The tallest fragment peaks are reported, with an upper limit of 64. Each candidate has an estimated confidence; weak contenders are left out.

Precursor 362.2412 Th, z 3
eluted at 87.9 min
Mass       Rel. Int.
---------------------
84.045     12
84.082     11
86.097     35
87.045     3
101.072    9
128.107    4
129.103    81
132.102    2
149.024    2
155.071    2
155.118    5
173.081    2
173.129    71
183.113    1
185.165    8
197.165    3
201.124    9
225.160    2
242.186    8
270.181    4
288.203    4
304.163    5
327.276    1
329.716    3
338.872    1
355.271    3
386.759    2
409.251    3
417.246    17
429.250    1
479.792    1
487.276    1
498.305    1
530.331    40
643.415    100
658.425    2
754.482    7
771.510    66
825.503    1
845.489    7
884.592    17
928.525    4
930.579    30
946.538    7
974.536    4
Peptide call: TVIKLIERL
Confidence in the match: 0.99
Other candidates: none close
Theoretical neutral mass: 1083.7016 Da; From protein: Son of sevenless homolog 1 (SOS1, Q07889); Position in protein: 605-613; Taxon: Homo sapiens; Order taken from the database: T1-V2
Peak assignments:
immonium E-H2O: 84.045
immonium K-NH3: 84.082
immonium L/I: 86.097
y1: 132.102
a2: 173.129
b2-H2O: 183.113
b2: 201.124
IK internal: 242.186
y2: 288.203
IKL internal: 355.271
y3: 417.246
y4: 530.331
y5: 643.415
y6-NH3: 754.482
y6: 771.510
y7: 884.592

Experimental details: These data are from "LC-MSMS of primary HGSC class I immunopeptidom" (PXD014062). The sample material stems from Homo sapiens. Sample details: material: ovarian tumor tissue; clinical group: high-grade serous ovarian carcinoma; extract: MHC class I immunoprecipitated peptides (W6/32). The samples were not digested with a protease. Acquisition instrument: Q Exactive HF.